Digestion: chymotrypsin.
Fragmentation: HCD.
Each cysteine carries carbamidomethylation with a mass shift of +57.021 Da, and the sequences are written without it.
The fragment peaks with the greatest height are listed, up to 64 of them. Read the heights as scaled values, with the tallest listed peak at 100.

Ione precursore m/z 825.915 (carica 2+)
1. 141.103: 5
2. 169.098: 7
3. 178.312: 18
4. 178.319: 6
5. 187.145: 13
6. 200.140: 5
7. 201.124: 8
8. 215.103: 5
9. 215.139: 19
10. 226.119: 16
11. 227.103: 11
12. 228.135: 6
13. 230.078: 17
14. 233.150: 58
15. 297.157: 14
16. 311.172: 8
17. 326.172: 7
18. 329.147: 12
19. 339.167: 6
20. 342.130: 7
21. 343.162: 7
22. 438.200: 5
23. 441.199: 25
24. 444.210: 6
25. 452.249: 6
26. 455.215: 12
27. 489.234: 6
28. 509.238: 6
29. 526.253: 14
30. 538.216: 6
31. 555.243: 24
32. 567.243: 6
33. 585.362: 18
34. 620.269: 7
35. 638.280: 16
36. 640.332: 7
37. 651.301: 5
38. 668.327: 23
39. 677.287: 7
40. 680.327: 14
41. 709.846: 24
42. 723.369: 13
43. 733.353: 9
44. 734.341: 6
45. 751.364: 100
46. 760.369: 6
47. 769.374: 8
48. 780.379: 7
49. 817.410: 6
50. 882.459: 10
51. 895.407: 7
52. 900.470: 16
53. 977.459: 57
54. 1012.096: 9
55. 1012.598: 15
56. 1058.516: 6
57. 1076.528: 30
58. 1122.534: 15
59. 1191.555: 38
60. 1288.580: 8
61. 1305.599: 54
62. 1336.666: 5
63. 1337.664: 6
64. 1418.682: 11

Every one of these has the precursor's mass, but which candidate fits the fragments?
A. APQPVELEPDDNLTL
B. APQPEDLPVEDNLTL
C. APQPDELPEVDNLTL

The peptide is APQPDELPEVDNLTL (C). Matches among the b and y ions: 7 for A, 10 for B and 12 for C.

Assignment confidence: fairly high, 95%
Identified fragments:
141.103 → a(2)
169.098 → b(2)
200.140 → internal-NL-CO
215.103 → internal-VD
215.139 → y(2)-H2O
226.119 → internal-PQ
227.103 → internal-PE
228.135 → internal-NL
230.078 → internal-DN
233.150 → y(2)
297.157 → b(3)
326.172 → internal-PEV
329.147 → internal-VDN
342.130 → internal-PDE
343.162 → internal-DNL
438.200 → internal-PQPD
441.199 → internal-PEVD
444.210 → internal-DNLT
455.215 → internal-PDEL
509.238 → b(5)
555.243 → internal-PEVDN
567.243 → internal-PQPDE
620.269 → b(6)-H2O
638.280 → b(6)
668.327 → internal-PEVDNL
680.327 → internal-PQPDEL
723.369 → a(7)
733.353 → b(7)-H2O
734.341 → b(7)-NH3
751.364 → b(7)
817.410 → p-NH3^2
882.459 → y(8)-H2O
900.470 → y(8)
977.459 → b(9)
1058.516 → b(10)-H2O
1076.528 → b(10)
1191.555 → b(11)
1288.580 → b(12)-NH3
1305.599 → b(12)
1336.666 → y(12)-H2O
1337.664 → y(12)-H2O 13C
1418.682 → b(13)